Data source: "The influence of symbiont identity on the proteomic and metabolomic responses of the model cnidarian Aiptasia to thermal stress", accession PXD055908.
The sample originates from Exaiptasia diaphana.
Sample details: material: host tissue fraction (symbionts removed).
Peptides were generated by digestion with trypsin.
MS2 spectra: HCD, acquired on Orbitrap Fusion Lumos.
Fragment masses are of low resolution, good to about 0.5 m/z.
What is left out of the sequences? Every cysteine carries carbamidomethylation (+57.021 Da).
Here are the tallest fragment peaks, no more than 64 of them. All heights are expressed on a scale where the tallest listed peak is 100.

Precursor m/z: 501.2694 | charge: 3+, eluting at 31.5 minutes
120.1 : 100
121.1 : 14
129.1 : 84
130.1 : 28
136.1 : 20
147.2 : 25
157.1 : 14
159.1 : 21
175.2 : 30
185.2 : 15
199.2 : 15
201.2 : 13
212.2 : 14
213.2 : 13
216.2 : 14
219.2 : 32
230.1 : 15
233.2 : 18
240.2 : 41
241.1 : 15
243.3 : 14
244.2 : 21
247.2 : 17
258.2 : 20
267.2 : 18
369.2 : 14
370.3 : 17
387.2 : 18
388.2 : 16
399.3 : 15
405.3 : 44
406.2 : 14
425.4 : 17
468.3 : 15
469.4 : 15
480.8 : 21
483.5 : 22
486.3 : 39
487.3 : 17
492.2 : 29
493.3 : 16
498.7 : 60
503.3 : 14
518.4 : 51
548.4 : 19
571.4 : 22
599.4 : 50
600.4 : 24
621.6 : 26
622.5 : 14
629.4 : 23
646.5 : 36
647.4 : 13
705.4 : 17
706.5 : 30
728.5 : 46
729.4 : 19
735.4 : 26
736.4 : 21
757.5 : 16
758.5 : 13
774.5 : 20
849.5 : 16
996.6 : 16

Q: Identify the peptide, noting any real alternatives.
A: {"RIESLEQQITER": "very strong, 99%"}

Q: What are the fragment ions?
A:
175.2 → y1
405.3 → y3
518.4 → y4
646.5 → y5
774.5 → y6
399.3 → b3
486.3 → b4
599.4 → b5
728.5 → b6
387.2 → y3-H2O
629.4 → y5-NH3
757.5 → y6-NH3
468.3 → b4-H2O
129.1 → a1
406.2 → y3 iso1
487.3 → b4 iso1
600.4 → b5 iso1
647.4 → y5 iso1
729.4 → b6 iso1

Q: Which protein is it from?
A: Uncharacterized protein (A0A913XQA7), residues 2467 to 2478.

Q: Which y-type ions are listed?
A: y1, y3, y4, y5 and y6.

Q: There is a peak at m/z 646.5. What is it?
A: The peak at m/z 646.5 belongs to y5, i.e. the last 5 residues (QITER), charge 1+.